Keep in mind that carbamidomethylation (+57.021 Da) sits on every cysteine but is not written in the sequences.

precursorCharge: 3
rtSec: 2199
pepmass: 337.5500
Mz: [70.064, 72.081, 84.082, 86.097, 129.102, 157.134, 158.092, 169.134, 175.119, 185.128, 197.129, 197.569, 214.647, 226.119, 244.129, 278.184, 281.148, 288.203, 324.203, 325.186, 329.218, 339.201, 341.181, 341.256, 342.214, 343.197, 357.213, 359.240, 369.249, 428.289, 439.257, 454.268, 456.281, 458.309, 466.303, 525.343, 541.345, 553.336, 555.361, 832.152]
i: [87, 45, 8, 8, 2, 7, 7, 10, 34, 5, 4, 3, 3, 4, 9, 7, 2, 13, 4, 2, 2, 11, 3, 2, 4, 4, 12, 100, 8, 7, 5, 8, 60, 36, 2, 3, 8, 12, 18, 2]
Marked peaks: 70.06: P immonium, 72.08: V immonium, 84.08: K-NH3 immonium, 86.10: L/I immonium, 157.13: internal AL-CO, 158.09: y1-NH3, 169.13: internal VP-CO, 175.12: y1, 185.13: internal AL, 197.13: internal VP, 226.12: b2-H2O, 244.13: b2, 278.18: y5++, 288.20: y2, 329.22: a3, 339.20: b3-H2O, 341.26: internal KLV, 342.21: y3-NH3, 357.21: b3, 359.24: y3, 428.29: a4, 439.26: b4-NH3, 456.28: b4, 458.31: y4, 525.34: a5, 553.34: b5, 555.36: y5
Best match: DKLVPVALR
Estimated probability: 0.99
Chemical formula: C46H83N13O12; Theoretical neutral mass: 1009.6284 Da; Precursor error: -0.2 ppm; Matched intensity: 91%; Cleavages seen: 7 of 8; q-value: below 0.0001; Organism: Sordaria macrospora; Neutral mass: 1009.628 Da; Stretches of unproven order: D1-K2

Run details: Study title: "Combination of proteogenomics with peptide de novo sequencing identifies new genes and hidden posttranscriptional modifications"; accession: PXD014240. The sample analysed here came from Sordaria macrospora. The proteins had been digested by trypsin.